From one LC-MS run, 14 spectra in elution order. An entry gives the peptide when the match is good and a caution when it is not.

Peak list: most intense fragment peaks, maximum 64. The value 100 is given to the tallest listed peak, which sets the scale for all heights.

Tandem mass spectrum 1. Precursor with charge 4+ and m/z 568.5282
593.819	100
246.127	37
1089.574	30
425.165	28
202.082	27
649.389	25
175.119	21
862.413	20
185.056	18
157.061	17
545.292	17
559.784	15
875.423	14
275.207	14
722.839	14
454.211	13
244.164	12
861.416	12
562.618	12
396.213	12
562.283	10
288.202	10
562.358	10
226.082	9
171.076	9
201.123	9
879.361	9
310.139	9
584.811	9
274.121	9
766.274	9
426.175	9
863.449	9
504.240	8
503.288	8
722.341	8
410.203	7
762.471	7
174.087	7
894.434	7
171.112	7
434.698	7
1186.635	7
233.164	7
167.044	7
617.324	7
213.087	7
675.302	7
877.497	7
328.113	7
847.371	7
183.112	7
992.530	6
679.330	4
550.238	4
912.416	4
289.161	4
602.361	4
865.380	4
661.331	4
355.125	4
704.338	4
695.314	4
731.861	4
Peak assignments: 275.207 is y2 +KK; 562.358 is y5 +STV; 649.389 is y6 +S; 762.471 is y7 +L; 877.497 is y8 +D; 992.530 is y9 +D; 1089.574 is y10 +P; 545.292 is y10(2+); 1186.635 is y11 +P; 593.819 is y11(2+); 396.213 is y11(3+); 202.082 is b2 +SN; 584.811 is y11-H2O(2+); 185.056 is b2-NH3; 766.274 is b7-NH3; 879.361 is b8-NH3; 174.087 is a2; 183.112 is LS-H2O internal; 201.123 is LS internal; 213.087 is PD internal; 310.139 is PPD internal; 328.113 is PDD internal; 425.165 is PPDD internal
Ranked matches:
- SNESNHNLSTPPDDLSSTVKK selected as M+1	fairly confident
Formula: C93H152N28O38
Residues the ladder does not order: S1-N2, E3-T10, S17-V19

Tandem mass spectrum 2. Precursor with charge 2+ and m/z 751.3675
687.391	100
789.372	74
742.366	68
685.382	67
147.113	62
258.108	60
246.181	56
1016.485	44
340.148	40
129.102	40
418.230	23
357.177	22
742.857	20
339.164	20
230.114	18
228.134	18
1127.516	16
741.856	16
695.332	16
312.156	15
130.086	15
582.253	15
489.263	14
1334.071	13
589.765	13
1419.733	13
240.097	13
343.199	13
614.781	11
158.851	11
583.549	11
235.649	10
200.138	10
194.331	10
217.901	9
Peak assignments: 147.113 is y1 +K; 246.181 is y2 +V; 418.230 is y4 +GD; 489.263 is y5 +A; 789.372 is y8 +GNE; 258.108 is b2 +QE; 357.177 is b3 +V; 129.102 is y1-H2O; 130.086 is y1-NH3; 343.199 is y3-H2O; 240.097 is b2-H2O; 339.164 is b3-H2O; 340.148 is b3-NH3; 582.253 is b5-NH3; 695.332 is b6-NH3; 230.114 is a2; 741.856 is precursor-H2O(2+); 200.138 is VQ-CO internal; 228.134 is VQ internal
Ranked matches:
- QEVQNLGNEAGDVK selected as M+1	confident
Formula: C61H101N19O25
Residues the ladder does not order: Q1-E2, Q4-L6, G7-E9, G11-D12

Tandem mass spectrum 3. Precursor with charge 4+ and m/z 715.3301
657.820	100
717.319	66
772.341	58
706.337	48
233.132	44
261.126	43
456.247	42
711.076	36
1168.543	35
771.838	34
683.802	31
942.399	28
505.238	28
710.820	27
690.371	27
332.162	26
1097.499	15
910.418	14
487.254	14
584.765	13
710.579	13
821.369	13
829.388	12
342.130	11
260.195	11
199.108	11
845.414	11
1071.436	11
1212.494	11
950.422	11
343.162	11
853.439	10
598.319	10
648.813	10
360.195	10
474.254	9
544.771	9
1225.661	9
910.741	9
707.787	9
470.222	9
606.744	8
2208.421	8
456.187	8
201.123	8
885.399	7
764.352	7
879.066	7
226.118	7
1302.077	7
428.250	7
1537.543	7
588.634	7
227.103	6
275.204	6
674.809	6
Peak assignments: 505.238 is y4; 717.319 is y6 +PD; 845.414 is y7 +K; 487.254 is y8(2+) +K; 544.771 is y9(2+) +D; 657.820 is y11(2+) +PE; 829.388 is y14(2+) +IDD; 470.222 is b4; 1071.436 is b9; 771.838 is b13(2+); 942.399 is b16(2+) +PED; 648.813 is y11-H2O(2+); 227.103 is b4-NH3(2+); 710.579 is precursor-NH3(4+); 342.130 is PED internal; 428.250 is AKID internal; 456.187 is PDGW internal; 598.319 is PEDKK internal; 772.341 is b13(2+) M+1
Ranked matches:
- KPEDWDDNAKIDDPEDKKPDGWDK selected as M+2	fairly confident
Formula: C124H182N32O46
Residues the ladder does not order: K1-D4, W5-A9, I11-D13, P14-E15, P19-D20, G21-K24

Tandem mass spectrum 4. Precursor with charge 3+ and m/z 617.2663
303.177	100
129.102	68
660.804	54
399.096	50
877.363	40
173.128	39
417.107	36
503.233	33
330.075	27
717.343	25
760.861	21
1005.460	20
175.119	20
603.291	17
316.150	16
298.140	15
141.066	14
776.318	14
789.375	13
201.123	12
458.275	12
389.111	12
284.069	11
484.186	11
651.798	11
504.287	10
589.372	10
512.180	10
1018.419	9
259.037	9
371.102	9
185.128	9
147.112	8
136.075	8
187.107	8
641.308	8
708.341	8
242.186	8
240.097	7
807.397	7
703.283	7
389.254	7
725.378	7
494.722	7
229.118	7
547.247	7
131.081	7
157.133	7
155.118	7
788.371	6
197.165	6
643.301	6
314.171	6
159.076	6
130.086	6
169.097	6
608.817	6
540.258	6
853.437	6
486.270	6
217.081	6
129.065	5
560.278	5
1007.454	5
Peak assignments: 175.119 is y1 +R; 303.177 is y2 +Q; 547.247 is y4 +ED; 776.318 is y6 +DN; 877.363 is y7 +T; 1005.460 is y8 +K; 503.233 is y8(2+); 603.291 is y10(2+) +SI; 660.804 is y11(2+) +D; 717.343 is y12(2+) +L; 760.861 is y13(2+) +S; 259.037 is b2 +C(pyrocam)D; 330.075 is b3 +A; 417.107 is b4 +S; 494.722 is y8-NH3(2+); 651.798 is y11-H2O(2+); 708.341 is y12-H2O(2+); 399.096 is b4-H2O; 512.180 is b5-H2O; 389.111 is a4; 131.081 is AS-CO internal; 141.066 is AS-H2O internal; 159.076 is AS internal; 173.128 is SL-CO internal; 201.123 is SL internal; 217.081 is TD internal; 229.118 is LD internal; 242.186 is IK internal; 298.140 is SLD-H2O internal; 316.150 is SLD internal
Ranked matches:
- C(pyrocam)DASLDSIKTDNEDQR	leaning

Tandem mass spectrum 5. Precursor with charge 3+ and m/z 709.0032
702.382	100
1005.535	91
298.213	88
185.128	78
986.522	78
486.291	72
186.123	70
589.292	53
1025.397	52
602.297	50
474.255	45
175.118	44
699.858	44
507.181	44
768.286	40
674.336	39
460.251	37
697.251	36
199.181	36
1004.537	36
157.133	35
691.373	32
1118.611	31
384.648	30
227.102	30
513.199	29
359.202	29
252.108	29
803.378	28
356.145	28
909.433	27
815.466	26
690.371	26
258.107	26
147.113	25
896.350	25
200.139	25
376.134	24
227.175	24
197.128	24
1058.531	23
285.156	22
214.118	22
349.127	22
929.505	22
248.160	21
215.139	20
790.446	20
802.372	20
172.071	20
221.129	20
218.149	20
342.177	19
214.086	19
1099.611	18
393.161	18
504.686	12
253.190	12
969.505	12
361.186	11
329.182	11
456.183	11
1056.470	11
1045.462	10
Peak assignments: 147.113 is y1 +K; 218.149 is y2 +A; 460.251 is y4 +NQ; 589.292 is y5 +E; 702.382 is y6 +L; 815.466 is y7 +L; 929.505 is y8 +N; 986.522 is y9 +G; 1099.611 is y10 +L; 252.108 is b2 +NH; 697.251 is b6; 349.127 is b6(2+); 768.286 is b7 +A; 384.648 is b7(2+); 896.350 is b8 +Q; 1025.397 is b9 +E; 513.199 is b9(2+); 200.139 is y2-H2O; 329.182 is y3-NH3; 969.505 is y9-NH3; 376.134 is b7-NH3(2+); 504.686 is b9-NH3(2+); 285.156 is LGN internal
Ranked matches:
- NHDTDNAQELGNLLENQAK selected as M+1	confident
Formula: C86H138N28O35
Residues the ladder does not order: N1-H2, D3-N6, N16-Q17

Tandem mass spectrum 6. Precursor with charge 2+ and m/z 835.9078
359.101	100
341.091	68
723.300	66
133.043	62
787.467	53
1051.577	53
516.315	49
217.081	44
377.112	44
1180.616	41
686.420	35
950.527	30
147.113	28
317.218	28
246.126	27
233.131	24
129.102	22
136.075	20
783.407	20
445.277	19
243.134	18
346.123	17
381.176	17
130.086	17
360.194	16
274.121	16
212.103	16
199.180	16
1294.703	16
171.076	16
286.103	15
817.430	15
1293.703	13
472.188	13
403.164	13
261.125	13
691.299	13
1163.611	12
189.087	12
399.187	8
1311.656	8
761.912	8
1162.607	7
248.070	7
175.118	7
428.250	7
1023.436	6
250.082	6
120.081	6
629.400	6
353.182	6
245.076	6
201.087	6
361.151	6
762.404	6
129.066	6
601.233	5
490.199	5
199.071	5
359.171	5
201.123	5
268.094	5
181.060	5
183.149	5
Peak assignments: 147.113 is y1 +K; 317.218 is y3 +GL; 445.277 is y4 +Q; 516.315 is y5 +A; 629.400 is y6 +I; 686.420 is y7 +G; 787.467 is y8 +T; 950.527 is y9 +Y; 1051.577 is y10 +T; 1180.616 is y11 +E; 1293.703 is y12 +L; 217.081 is b2 +ES; 377.112 is b3 +C(cam); 490.199 is b4 +L; 129.102 is y1-H2O; 130.086 is y1-NH3; 428.250 is y4-NH3; 1162.607 is y11-H2O; 199.071 is b2-H2O; 359.101 is b3-H2O; 472.188 is b4-H2O; 601.233 is b5-H2O; 189.087 is a2; 243.134 is LE internal; 246.126 is C(cam)L-CO internal; 248.070 is SC(cam) internal; 274.121 is C(cam)L internal; 361.151 is SC(cam)L internal; 403.164 is C(cam)LE internal; 133.043 is C(cam) immonium; 136.075 is Y immonium; 1163.611 is y11-H2O M+1; 1294.703 is y12 M+1
Ranked matches:
- ESC(cam)LETYTGIAQGLK selected as M+1	confident
Formula: C71H116N18O26S
Residues the ladder does not order: E1-S2, G13-L14

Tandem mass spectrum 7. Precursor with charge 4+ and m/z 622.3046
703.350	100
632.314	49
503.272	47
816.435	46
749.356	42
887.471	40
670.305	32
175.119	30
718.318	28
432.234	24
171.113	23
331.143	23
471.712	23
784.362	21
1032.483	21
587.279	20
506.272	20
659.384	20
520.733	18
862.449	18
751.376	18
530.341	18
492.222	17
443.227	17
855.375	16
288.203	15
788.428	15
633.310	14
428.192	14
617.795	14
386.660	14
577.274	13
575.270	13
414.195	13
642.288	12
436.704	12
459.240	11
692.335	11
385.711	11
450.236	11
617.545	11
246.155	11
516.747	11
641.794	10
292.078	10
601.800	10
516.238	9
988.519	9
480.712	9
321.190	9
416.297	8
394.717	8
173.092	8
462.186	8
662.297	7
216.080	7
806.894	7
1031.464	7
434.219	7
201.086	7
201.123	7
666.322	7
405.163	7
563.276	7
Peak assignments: 175.119 is y1 +R; 288.203 is y2 +L; 416.297 is y3 +K; 530.341 is y4 +N; 659.384 is y5 +E; 788.428 is y6 +E; 394.717 is y6(2+); 459.240 is y7(2+) +E; 1032.483 is y8 +D; 516.747 is y8(2+); 601.800 is y10(2+) +GI; 666.322 is y11(2+) +E; 751.376 is y13(2+) +GL; 633.310 is y16(3+) +MHQ; 587.279 is b5; 718.318 is b6 +M; 855.375 is b7 +H; 428.192 is b7(2+); 492.222 is b8(2+) +Q; 520.733 is b9(2+) +G; 577.274 is b10(2+) +L; 641.794 is b11(2+) +E; 670.305 is b12(2+) +G; 784.362 is b14(2+) +ID; 321.190 is y5-H2O(2+); 385.711 is y6-H2O(2+); 450.236 is y7-H2O(2+); 806.894 is y14-NH3(2+); 617.545 is precursor-NH3(4+); 617.795 is precursor-NH3(4+) M+1
Ranked matches:
- TRAEEMHQGLEGIDEEENKLR selected as M+2	confident
Formula: C101H166N32O39S
Residues the ladder does not order: T1-E5

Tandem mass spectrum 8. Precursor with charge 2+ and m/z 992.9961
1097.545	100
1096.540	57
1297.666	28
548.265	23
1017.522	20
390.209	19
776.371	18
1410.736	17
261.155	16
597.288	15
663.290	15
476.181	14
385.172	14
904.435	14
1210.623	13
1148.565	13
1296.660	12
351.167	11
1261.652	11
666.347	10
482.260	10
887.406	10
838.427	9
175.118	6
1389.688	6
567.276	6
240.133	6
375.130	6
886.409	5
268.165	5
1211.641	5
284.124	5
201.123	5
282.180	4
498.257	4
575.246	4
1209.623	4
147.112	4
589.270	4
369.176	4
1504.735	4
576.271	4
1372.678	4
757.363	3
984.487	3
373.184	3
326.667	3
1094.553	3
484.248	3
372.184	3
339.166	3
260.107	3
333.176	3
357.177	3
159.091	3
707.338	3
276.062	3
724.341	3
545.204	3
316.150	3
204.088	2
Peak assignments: 175.118 is y1 +R; 390.209 is y3 +SQ; 576.271 is y5 +AD; 886.409 is y7 +YF; 1096.540 is y9 +PI; 1209.623 is y10 +I; 1296.660 is y11 +S; 201.123 is b2 +VT; 316.150 is b3 +D; 476.181 is b4 +C(cam); 575.246 is b5 +V; 1261.652 is b11; 373.184 is y3-NH3; 757.363 is b7-H2O; 375.130 is DC(cam)V internal; 707.338 is PIYFAD internal; 887.406 is y7 M+1; 1097.545 is y9 M+1; 1210.623 is y10 M+1; 1297.666 is y11 M+1
Ranked matches:
- VTDC(cam)VISIPIYFADSQR selected as M+1	confident
Formula: C88H138N22O28S
Residues the ladder does not order: V1-T2, P9-I10, A13-D14, S15-Q16

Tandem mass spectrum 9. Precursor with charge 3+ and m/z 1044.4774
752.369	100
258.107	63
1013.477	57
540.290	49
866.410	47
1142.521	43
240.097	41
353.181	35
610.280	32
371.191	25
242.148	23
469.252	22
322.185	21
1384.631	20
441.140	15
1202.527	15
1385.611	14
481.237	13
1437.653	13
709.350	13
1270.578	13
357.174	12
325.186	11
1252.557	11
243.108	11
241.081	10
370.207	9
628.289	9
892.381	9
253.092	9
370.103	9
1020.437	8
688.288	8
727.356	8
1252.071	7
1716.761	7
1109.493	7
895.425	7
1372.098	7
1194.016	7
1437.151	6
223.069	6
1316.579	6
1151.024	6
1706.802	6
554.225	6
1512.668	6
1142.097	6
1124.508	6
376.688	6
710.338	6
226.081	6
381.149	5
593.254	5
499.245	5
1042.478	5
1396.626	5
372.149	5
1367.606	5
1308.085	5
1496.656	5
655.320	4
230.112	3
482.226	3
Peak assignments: 322.185 is y2 +FR; 469.252 is y3 +F; 540.290 is y4 +A; 655.320 is y5 +D; 752.369 is y6 +P; 376.688 is y6(2+); 866.410 is y7 +N; 1013.477 is y8 +F; 1142.521 is y9 +E; 1270.578 is y10 +Q; 1384.631 is y11 +N; 1512.668 is y12 +Q; 1716.761 is y14 +GF; 1109.493 is y18(2+); 1202.527 is y19(2+) +W; 1252.071 is y20(2+) +V; 1316.579 is y21(2+) +E; 1437.151 is y23(2+) +LQ; 258.107 is b2 +EQ; 371.191 is b3 +L; 499.245 is b4 +Q; 628.289 is b5 +E; 727.356 is b6 +V; 1042.478 is b8 +WE; 1124.508 is y9-H2O; 1252.557 is y10-H2O; 1194.016 is y19-NH3(2+); 1372.098 is y22-NH3(2+); 240.097 is b2-H2O; 241.081 is b2-NH3; 353.181 is b3-H2O; 481.237 is b4-H2O; 482.226 is b4-NH3; 610.280 is b5-H2O; 709.350 is b6-H2O; 710.338 is b6-NH3; 895.425 is b7-H2O; 1396.626 is b11-H2O; 230.112 is a2; 242.148 is QL internal; 243.108 is QN internal; 357.174 is QEV internal; 370.207 is QLQ internal; 372.149 is NQE internal; 1437.653 is y23(2+) M+1
Ranked matches:
- EQLQEVWEKEDGFQNQEFNPDAFFR selected as M+1	confident
Formula: C141H196N36O46
Residues the ladder does not order: E1-Q2, K9-D11, G12-F13, F24-R25

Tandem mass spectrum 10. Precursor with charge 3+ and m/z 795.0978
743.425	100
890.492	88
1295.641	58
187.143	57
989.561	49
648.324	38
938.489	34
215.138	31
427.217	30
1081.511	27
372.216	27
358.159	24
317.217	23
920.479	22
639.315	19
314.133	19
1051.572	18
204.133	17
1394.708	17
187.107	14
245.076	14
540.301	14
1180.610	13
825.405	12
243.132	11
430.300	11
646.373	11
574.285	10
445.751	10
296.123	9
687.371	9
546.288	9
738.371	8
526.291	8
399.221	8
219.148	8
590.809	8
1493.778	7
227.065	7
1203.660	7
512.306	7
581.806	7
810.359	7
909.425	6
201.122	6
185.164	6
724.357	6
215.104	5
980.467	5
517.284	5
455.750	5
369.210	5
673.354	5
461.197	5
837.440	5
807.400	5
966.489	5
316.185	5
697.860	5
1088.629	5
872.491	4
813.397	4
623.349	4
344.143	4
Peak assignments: 204.133 is y2 +GK; 317.217 is y3 +I; 430.300 is y4 +I; 646.373 is y6 +SE; 743.425 is y7 +P; 372.216 is y7(2+); 890.492 is y8 +F; 445.751 is y8(2+); 989.561 is y9 +V; 1088.629 is y10 +V; 1203.660 is y11 +D; 215.138 is b2 +TL; 316.185 is b3 +T; 623.349 is b6 +AVH; 738.371 is b7 +D; 825.405 is b8 +S; 938.489 is b9 +I; 1051.572 is b10 +L; 526.291 is b10(2+); 1180.610 is b11 +E; 590.809 is b11(2+); 1295.641 is b12 +D; 648.324 is b12(2+); 1394.708 is b13 +V; 697.860 is b13(2+); 1493.778 is b14 +V; 187.107 is y2-NH3; 369.210 is b4-H2O; 807.400 is b8-H2O; 920.479 is b9-H2O; 517.284 is b10-H2O(2+); 581.806 is b11-H2O(2+); 639.315 is b12-H2O(2+); 187.143 is a2; 201.122 is SI internal; 227.065 is ED-H2O internal; 243.132 is LE internal; 245.076 is ED internal; 296.123 is PSE-H2O internal; 314.133 is PSE internal; 344.143 is EDV internal; 358.159 is LED internal; 427.217 is PSEI internal; 461.197 is FPSE internal; 540.301 is PSEII internal
Ranked matches:
- TLTAVHDSILEDVVFPSEIIGK	leaning

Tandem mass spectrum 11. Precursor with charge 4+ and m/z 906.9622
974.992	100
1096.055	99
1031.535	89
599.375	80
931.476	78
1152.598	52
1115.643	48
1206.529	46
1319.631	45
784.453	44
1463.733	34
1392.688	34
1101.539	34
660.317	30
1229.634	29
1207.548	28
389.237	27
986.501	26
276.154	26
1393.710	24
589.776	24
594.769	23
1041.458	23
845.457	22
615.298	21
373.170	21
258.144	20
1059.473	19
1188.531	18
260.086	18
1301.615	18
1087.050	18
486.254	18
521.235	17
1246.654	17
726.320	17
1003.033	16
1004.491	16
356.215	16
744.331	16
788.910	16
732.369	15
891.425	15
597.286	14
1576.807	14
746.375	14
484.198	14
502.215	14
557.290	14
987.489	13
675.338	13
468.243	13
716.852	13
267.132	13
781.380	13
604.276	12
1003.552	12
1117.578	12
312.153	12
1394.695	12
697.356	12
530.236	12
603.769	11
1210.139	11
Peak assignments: 276.154 is y2 +EK; 389.237 is y3 +L; 599.375 is y5 +PL; 784.453 is y7 +GQ; 986.501 is y9 +SD; 1101.539 is y10 +D; 1229.634 is y11 +K; 1392.688 is y12 +Y; 1463.733 is y13 +A; 732.369 is y13(2+); 1576.807 is y14 +L; 788.910 is y14(2+); 845.457 is y15(2+) +I; 931.476 is y17(2+) +GD; 974.992 is y18(2+) +S; 1031.535 is y19(2+) +I; 1096.055 is y20(2+) +E; 1152.598 is y21(2+) +I; 744.331 is b6; 1059.473 is b9 +LDS; 530.236 is b9(2+); 1206.529 is b10 +F; 603.769 is b10(2+); 1319.631 is b11 +L; 660.317 is b11(2+); 716.852 is b12(2+) +I; 781.380 is b13(2+) +E; 258.144 is y2-H2O; 1087.050 is y20-H2O(2+); 726.320 is b6-H2O; 1041.458 is b9-H2O; 521.235 is b9-H2O(2+); 1188.531 is b10-H2O; 594.769 is b10-H2O(2+); 1301.615 is b11-H2O; 260.086 is SGD internal; 356.215 is LIE internal; 373.170 is ISGD internal; 604.276 is b10(2+) M+1
Ranked matches:
- EWNKGELDSFLIEISGDILAYKDSDGQPLLEK selected as M+2	confident
Formula: C163H252N38O55
Residues the ladder does not order: E1-E6, L7-S9, G16-D17, S24-D25, G26-Q27, P28-L29, E31-K32

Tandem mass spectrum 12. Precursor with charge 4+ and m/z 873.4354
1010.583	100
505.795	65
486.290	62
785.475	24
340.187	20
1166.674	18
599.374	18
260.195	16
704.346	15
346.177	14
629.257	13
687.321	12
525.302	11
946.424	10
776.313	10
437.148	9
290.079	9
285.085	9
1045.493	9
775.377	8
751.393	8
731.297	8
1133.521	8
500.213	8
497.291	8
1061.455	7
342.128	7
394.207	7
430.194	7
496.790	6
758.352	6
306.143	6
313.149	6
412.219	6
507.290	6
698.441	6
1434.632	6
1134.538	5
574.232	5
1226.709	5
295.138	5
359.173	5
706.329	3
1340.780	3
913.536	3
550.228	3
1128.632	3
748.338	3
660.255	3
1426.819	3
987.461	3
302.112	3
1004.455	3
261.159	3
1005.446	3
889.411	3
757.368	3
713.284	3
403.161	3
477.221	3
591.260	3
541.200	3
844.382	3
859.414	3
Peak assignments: 260.195 is y2 +IK; 486.290 is y4 +PE; 599.374 is y5 +L; 698.441 is y6 +V; 785.475 is y7 +S; 913.536 is y8 +Q; 1010.583 is y9 +P; 505.795 is y9(2+); 1166.674 is y11 +GV; 1426.819 is y13 +FL; 346.177 is b3 +TML; 477.221 is b4 +M; 591.260 is b5 +N; 704.346 is b6 +I; 775.377 is b7 +A; 1133.521 is b10 +TQE; 1434.632 is b12 +WD; 496.790 is y9-H2O(2+); 574.232 is b5-NH3; 687.321 is b6-NH3; 757.368 is b7-H2O; 758.352 is b7-NH3; 987.461 is b9-NH3; 261.159 is FL internal; 290.079 is C(cam)E internal; 295.138 is PQS-H2O internal; 302.112 is WD internal; 313.149 is PQS internal; 340.187 is PEL internal; 342.128 is DPE internal; 359.173 is LMN internal; 403.161 is ELC(cam) internal; 412.219 is VPQS internal; 430.194 is ATQE internal; 437.148 is C(cam)EF internal; 500.213 is PELC(cam) internal; 525.302 is PQSVL internal; 550.228 is LC(cam)EF internal; 629.257 is PELC(cam)E internal; 497.291 is y9-H2O(2+) M+1
Ranked matches:
- TMLMNIATQEWDPELC(cam)EFLGVPQSVLPEIK selected as M+2	confident
Formula: C156H246N36O48S3
Residues the ladder does not order: T1-L3, T8-E10, W11-D12, P13-E17, F18-L19, G20-V21, P27-E28, I29-K30

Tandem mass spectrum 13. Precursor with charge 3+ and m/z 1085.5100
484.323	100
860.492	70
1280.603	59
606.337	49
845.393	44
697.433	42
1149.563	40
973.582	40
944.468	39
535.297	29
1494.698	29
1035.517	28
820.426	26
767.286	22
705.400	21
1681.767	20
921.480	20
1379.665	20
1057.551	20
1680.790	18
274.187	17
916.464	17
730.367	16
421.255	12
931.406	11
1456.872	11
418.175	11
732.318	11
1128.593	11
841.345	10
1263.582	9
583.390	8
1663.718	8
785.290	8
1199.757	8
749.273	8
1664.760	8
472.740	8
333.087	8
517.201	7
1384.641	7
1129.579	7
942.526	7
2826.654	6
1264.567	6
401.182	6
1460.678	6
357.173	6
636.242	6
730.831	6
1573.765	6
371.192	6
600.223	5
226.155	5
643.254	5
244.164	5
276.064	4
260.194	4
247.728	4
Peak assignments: 274.187 is y2 +VR; 421.255 is y3 +F; 535.297 is y4 +N; 606.337 is y5 +A; 705.400 is y6 +V; 820.426 is y7 +D; 921.480 is y8 +T; 1035.517 is y9 +N; 1149.563 is y10 +N; 1280.603 is y11 +M; 1379.665 is y12 +V; 1494.698 is y13 +D; 1680.790 is y14 +W; 732.318 is b6; 845.393 is b7 +I; 944.468 is b8 +V; 472.740 is b8(2+); 1057.551 is b9 +L; 1128.593 is b10 +A; 1460.678 is b13 +C(cam)DG; 730.831 is b13(2+); 1573.765 is b14 +I; 1263.582 is y11-NH3; 226.155 is PK internal; 276.064 is C(cam)D internal; 333.087 is C(cam)DG internal; 401.182 is WDV internal
Ranked matches:
- DPKDEFIVLAC(cam)DGIWDVMNNTDVANFVR selected as M+1	confident
Formula: C143H217N37O46S2
Residues the ladder does not order: D1-F6, C11-G13, V27-R28

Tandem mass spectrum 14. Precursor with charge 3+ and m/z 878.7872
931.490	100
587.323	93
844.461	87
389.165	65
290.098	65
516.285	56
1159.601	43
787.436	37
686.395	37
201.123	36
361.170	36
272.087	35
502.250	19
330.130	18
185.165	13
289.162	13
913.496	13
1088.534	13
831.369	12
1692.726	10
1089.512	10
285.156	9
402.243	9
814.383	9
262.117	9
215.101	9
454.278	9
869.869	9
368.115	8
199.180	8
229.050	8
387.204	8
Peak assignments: 289.162 is y2 +NR; 402.243 is y3 +I; 516.285 is y4 +N; 587.323 is y5 +A; 686.395 is y6 +V; 787.436 is y7 +T; 844.461 is y8 +G; 931.490 is y9 +S; 1159.601 is y11 +DL; 290.098 is b3 +SSD; 389.165 is b4 +V; 502.250 is b5 +I; 831.369 is b8 +AEE; 913.496 is y9-H2O; 272.087 is b3-H2O; 361.170 is a4; 201.123 is LS internal; 215.101 is DV internal; 262.117 is FN internal; 285.156 is NGL internal; 330.130 is AEE internal
Ranked matches:
- SSDVIAEEIFNGLVDLSGTVANINR selected as M+1	fairly confident
Formula: C113H185N31O41
Residues the ladder does not order: S1-D3, A6-E8, I9-V14, D15-L16, N24-R25

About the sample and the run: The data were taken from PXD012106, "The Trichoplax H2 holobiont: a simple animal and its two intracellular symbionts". The sample originates from Trichoplax sp. H2. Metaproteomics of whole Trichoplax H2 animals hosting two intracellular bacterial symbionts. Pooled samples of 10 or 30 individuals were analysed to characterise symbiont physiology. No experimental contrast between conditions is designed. Recorded for this sample: material: whole animals. Protein digestion was performed with trypsin. Spectra were recorded on Q Exactive using HCD fragmentation.